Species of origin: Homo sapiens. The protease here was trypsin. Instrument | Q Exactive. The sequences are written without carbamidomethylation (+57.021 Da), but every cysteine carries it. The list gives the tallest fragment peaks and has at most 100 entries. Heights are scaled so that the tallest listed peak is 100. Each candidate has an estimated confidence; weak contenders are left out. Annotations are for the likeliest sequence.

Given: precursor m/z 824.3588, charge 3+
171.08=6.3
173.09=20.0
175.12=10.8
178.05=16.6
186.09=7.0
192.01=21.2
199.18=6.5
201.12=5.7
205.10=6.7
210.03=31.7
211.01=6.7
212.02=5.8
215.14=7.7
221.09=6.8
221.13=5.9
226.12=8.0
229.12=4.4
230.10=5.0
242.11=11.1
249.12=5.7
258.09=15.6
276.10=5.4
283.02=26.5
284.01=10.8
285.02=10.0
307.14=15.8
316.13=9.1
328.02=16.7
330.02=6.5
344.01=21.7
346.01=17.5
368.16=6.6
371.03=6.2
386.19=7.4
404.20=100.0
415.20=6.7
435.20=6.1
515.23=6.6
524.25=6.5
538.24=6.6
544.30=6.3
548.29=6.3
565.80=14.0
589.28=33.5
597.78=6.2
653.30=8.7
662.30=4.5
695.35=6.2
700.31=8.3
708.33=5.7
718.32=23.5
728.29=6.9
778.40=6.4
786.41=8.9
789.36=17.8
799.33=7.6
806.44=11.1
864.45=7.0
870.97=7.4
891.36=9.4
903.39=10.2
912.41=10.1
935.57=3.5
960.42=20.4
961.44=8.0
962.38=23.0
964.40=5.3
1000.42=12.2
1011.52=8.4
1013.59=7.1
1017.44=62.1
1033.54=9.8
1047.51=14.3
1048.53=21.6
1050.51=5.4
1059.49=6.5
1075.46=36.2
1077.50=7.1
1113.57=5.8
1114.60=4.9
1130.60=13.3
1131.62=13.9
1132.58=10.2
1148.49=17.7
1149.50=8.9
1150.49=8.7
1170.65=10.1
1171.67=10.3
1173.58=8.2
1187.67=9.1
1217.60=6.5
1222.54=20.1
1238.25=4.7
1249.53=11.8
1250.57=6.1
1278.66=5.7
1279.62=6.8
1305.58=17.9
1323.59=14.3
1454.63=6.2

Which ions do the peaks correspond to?
186.09 int. NA; 221.09 b2; 221.13 int. FT-CO; 226.12 int. QP; 230.10 int. CP-CO; 249.12 int. FT; 258.09 int. CP; 307.14 y2; 368.16 b3; 386.19 y3-H2O; 404.20 y3; 435.20 int. PHEA; 515.23 y4-NH3; 538.24 b9 2+; 589.28 y5; 653.30 b11-H2O 2+; 662.30 b11 2+; 695.35 int. PHEALF; 700.31 y6-H2O; 718.32 y6; 789.36 y7; 891.36 b7; 903.39 y8; 960.42 y9; 962.38 b8; 1000.42 y10-NH3; 1017.44 y10; 1075.46 b9; 1148.49 y11; 1222.54 b10; 1249.53 y12; 1305.58 b11-H2O; 1323.59 b11; 1454.63 b12

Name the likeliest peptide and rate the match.
YGFCPHEALFTMGGNAEGQPCK [high]

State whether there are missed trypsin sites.
There are none.

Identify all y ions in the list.
y2, y3, y5, y6, y7, y8, y9, y10, y11 and y12.

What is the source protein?
72 kDa type IV collagenase (MMP2, P08253), residues 271 to 292.